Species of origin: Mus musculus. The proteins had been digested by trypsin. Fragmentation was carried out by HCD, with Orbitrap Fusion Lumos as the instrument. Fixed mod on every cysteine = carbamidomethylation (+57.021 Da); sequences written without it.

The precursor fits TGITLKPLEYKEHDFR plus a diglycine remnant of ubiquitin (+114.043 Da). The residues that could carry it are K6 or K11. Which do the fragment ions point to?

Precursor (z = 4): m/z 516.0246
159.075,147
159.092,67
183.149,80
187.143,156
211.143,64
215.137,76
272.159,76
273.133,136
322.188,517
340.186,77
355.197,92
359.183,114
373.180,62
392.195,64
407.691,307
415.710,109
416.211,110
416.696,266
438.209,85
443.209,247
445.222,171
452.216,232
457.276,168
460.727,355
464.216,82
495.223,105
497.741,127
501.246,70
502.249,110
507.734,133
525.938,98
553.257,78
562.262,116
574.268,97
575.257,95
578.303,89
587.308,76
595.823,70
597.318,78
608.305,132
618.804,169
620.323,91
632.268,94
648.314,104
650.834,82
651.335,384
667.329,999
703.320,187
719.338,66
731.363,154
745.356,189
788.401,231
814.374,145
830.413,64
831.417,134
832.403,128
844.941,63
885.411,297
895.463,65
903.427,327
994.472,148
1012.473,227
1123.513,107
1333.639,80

Localized to K6: TGITLK(+114.04)PLEYKEHDFR. What is seen for y10(3+) at 445.222, y9(2+) at 618.804 and y10(2+) at 667.329 fits K6 and does not fit K11.

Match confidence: secure
Assigned peaks:
y2 322.188
y4 574.268
y5 703.320
y6 831.417
y6(2+) 416.211
y7 994.472
y7(2+) 497.741
y8 1123.513
y8(2+) 562.262
y9(2+) 618.804
y10 1333.639
y10(2+) 667.329
y10(3+) 445.222
y11(2+) 788.401
y11(3+) 525.938
y12(2+) 844.941
y13(2+) 895.463
y13(3+) 597.318
b2 159.075
b3 272.159
y6-17 814.374
y6-17(2+) 407.691
y8-18(2+) 553.257
b4-18 355.197
internal PL-28 183.149
internal IT-28 187.143
internal PL 211.143
internal IT 215.137
internal PLE 340.186
internal TLK(+114.04) 457.276
Likely co-fragmented peptide: SYHIFYQIM(+15.99)SNK [z=3] - y4 495.223, b4 501.246, y5 608.305, b5 648.314